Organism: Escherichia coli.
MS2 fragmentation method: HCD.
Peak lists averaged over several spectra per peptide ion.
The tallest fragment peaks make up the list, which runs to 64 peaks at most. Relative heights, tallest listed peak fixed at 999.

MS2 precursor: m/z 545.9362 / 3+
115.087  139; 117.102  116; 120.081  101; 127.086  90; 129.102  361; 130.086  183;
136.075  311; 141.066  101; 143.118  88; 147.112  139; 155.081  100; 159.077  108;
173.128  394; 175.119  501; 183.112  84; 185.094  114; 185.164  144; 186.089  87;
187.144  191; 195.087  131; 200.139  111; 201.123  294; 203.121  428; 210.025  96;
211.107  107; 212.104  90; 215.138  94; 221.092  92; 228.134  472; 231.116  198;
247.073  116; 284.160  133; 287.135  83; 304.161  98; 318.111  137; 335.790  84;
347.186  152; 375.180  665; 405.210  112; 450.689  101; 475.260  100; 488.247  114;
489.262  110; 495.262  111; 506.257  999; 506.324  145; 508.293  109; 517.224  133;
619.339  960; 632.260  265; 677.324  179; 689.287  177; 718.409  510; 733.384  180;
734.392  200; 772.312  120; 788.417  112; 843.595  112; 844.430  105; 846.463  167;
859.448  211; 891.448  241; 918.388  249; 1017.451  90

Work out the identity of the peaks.
y1 at 175.119; y2 at 304.161; y3 at 405.210; y4 at 506.257; y5 at 619.339; y6 at 718.409; y7 at 846.463; b3 at 375.180; b5 at 632.260; b6 at 689.287; b8 at 918.388; b9 at 1017.451; y2-NH3 at 287.135; y4-H2O at 488.247; b7-H2O at 772.312; b8-H2O++ at 450.689; a3 at 347.186; int. GT-H2O at 141.066; int. GT at 159.077; int. IT-CO at 187.144; int. QV-CO at 200.139; int. IT at 215.138; int. QV at 228.134

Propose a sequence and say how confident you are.
* RSMPC(+57.02)GTQVITTER - 0.99